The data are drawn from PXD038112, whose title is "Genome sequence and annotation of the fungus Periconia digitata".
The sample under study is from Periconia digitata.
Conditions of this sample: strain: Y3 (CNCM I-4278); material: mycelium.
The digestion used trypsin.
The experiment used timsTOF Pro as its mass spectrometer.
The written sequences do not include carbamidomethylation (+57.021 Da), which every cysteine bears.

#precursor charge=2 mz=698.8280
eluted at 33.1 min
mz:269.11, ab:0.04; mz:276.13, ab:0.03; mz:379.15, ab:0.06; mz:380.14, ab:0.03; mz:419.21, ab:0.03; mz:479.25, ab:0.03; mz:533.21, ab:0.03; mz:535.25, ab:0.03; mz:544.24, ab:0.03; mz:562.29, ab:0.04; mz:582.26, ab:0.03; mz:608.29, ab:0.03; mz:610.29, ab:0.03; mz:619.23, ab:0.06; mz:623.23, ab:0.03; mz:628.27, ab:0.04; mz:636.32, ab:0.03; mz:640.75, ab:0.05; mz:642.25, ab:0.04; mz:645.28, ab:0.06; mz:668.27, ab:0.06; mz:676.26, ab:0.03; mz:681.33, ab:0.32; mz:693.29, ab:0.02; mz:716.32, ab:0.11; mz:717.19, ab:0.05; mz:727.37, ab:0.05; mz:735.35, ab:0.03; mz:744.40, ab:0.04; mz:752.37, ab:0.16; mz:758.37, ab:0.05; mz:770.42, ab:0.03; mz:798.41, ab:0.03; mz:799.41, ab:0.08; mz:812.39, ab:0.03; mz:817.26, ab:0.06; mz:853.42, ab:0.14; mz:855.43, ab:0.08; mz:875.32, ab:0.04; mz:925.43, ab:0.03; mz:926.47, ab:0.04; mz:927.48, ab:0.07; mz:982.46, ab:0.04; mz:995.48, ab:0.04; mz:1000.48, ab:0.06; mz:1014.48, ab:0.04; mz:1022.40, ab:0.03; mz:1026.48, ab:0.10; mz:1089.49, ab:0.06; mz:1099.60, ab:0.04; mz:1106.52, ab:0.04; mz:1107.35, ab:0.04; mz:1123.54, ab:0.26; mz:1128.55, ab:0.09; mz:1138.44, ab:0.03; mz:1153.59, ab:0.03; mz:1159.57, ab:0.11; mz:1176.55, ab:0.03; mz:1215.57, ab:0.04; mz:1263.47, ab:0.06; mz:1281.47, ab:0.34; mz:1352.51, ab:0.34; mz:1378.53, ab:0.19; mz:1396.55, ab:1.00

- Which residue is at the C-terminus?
  The residue is tyrosine (Y).

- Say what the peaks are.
  269.11 y2 +SY | 544.24 y4 +FQ | 645.28 y5 +T | 716.32 y6 +A | 1026.48 y9 +PNV | 1123.54 y10 +P | 582.26 b6 | 681.33 b7 +V | 752.37 b8 +A | 853.42 b9 +T | 1000.48 b10 +F | 1128.55 b11 +Q | 1215.57 b12 +S | 379.15 y3-H2O | 380.14 y3-NH3 | 628.27 y5-NH3 | 1106.52 y10-NH3 | 1176.55 y11-H2O | 735.35 b8-NH3 | 982.46 b10-H2O

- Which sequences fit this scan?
  #1 AMAPPNVATFQSY (near certain)

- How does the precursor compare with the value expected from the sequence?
  From the calculated m/z, 698.8319, an error of -5.6 ppm follows.

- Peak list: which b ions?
  b6, b7, b8, b9, b10, b11 and b12.